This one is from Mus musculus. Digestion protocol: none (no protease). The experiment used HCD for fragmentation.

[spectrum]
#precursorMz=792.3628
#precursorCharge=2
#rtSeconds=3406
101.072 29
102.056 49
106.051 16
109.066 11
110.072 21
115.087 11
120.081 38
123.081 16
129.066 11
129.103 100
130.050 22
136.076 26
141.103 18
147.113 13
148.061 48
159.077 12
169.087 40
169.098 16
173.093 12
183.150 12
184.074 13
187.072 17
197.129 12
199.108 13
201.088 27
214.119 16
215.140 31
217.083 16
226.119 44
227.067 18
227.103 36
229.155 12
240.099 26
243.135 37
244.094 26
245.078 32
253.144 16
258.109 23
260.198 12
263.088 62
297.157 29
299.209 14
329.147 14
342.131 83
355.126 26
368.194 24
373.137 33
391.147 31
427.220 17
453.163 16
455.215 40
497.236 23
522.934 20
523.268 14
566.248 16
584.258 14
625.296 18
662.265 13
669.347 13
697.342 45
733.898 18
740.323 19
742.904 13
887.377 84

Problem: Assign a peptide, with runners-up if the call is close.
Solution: LEPEDLPQAAEQDE
Estimated confidence: 0.98

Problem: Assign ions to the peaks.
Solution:
887.377 → y8
342.131 → internal PED
263.088 → y2
102.056 → immonium E
148.061 → y1
697.342 → b6
455.215 → internal PEDL
243.135 → b2
373.137 → y3-18
245.078 → y2-18
391.147 → y3
215.140 → a2
297.157 → internal PQA
101.072 → immonium Q
368.194 → internal PQAA
497.236 → internal PQAAE
130.050 → y1-18
625.296 → internal PQAAEQ
566.248 → b5-18
584.258 → b5
329.147 → internal AEQ
669.347 → a6
662.265 → y6

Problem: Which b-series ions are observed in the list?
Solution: b2, b5 and b6.

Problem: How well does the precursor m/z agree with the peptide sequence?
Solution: The m/z calculates to 792.3572, so the error is +7.1 ppm.

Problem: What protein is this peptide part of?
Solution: Somatostatin (Sst, P60041), residues 68 to 81.

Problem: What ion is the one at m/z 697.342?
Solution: The ion b6 gives the peak at m/z 697.342; it corresponds to the first 6 residues (LEPEDL), charge 1+.